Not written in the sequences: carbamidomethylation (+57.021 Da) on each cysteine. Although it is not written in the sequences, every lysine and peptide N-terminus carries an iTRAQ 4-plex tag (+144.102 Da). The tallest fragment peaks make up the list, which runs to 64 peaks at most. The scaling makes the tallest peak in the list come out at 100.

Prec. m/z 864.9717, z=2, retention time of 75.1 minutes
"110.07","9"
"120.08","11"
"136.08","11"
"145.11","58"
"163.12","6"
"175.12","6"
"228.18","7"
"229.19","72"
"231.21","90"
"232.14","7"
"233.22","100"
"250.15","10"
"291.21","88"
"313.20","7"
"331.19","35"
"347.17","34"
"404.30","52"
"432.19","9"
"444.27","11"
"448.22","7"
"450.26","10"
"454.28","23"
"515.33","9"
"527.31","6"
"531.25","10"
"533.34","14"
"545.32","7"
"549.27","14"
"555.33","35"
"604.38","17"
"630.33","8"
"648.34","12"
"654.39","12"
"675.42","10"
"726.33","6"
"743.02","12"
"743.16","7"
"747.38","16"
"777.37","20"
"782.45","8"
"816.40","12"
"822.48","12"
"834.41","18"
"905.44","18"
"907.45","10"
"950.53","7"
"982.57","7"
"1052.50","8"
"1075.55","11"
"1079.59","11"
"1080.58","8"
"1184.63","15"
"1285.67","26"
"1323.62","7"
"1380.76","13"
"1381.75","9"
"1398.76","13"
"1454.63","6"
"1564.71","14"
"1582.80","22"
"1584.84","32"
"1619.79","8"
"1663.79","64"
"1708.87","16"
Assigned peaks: 136.08 -> Y immonium, 145.11 -> tag ion, 291.21 -> y1, 331.19 -> b1, 444.27 -> b2, 454.28 -> y2, 527.31 -> b3-18, 545.32 -> b3, 555.33 -> y3, 654.39 -> y4, 747.38 -> b5, 782.45 -> y5, 816.40 -> b6-18, 834.41 -> b6, 982.57 -> y7, 1075.55 -> b8, 1079.59 -> y8-18, 1184.63 -> y9, 1285.67 -> y10, 1398.76 -> y11
Top hit: WITSDSIQVTYK
Certainty: very strong, 99%
Modified residues: only the fixed ones
Molecular formula: C74[13C]6H125N17[15N]2O23
Calculated mass: 1727.9338 Da
Cleavages seen: 10 of 11
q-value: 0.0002
Precursor neutral mass: 1727.929 Da
Stretches of unproven order: S4-D5

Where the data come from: The sample derives from Neisseria gonorrhoeae. Cells grown 20 h on GC agar, lysed in urea/SDS with sonication, reduced, alkylated, acetone-precipitated, trypsin-digested, iTRAQ 4plex labelled and pooled; high-pH RP fractionation into 12 fractions; nano-LC C18 on Q Exactive. Sample conditions: material: cells; medium: GC agar; time: 20 h growth; extract: whole-cell lysate, tryptic peptides; itraq channels: reference strain ATCC 49226 (114) and three cephalosporin-resistant clinical isolates (115, 116, 117). The proteins underwent trypsin digestion. Acquisition instrument: Q Exactive.